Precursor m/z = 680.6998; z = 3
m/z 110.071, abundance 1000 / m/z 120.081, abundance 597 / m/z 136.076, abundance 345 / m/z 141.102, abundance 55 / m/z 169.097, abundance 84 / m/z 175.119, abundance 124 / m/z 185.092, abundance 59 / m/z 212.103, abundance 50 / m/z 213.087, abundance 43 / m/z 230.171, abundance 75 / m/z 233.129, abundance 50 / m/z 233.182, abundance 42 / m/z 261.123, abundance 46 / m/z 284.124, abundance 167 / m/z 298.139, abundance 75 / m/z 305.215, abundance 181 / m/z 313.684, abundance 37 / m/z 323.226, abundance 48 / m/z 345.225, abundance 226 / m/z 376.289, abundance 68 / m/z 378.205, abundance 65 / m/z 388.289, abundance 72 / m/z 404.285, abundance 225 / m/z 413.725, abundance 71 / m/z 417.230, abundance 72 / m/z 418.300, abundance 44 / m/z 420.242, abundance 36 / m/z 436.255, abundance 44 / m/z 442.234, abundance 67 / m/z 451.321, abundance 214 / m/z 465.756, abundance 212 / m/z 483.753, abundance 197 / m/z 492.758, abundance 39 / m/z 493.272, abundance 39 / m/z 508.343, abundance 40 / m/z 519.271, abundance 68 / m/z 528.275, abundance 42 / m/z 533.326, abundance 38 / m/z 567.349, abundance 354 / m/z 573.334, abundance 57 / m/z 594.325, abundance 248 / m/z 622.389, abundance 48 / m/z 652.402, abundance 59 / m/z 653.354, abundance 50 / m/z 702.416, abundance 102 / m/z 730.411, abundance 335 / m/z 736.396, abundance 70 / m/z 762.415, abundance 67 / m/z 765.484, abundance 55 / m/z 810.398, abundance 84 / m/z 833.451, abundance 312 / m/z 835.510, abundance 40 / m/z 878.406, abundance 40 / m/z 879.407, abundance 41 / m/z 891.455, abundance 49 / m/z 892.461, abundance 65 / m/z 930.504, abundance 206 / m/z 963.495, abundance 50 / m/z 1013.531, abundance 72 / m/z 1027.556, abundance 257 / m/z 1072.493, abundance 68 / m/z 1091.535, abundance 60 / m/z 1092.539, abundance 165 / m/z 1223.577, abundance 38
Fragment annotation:
175.119,y1 +R
345.225,y3 +GI
573.334,y5 +ID
736.396,y6 +Y
833.451,y7 +P
417.230,y7^2+
930.504,y8 +P
465.756,y8^2+
1027.556,y9 +P
404.285,b1 +(+304.21)-V
567.349,b2 +Y
730.411,b3 +Y
1013.531,b6 +PAD
810.398,y14-NH3^2+
376.289,a1
702.416,a3
141.102,int. PA-CO
169.097,int. PA
185.092,int. DP-CO
213.087,int. DP
233.129,int. YP-CO
261.123,int. YP
284.124,int. PAD
136.076,immonium Y
305.215,tag ion
Leading candidate: (+304.21)-VYYPADPPPYIDGIR
Probability: 0.99
Modifications: a TMTpro tag on the N-terminus | Chemical formula: C91[13C]7H143N19[15N]2O26 | Calculated mass: 2039.0689 Da | Protein's organism: Homo sapiens

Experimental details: This sample is of Homo sapiens origin. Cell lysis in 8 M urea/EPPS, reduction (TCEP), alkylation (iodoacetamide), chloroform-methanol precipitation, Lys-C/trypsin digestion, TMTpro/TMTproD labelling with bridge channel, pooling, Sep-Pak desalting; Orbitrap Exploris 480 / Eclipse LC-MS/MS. Experimental condition: material: cells. The digest was prepared with trypsin. MS/MS fragmentation: HCD.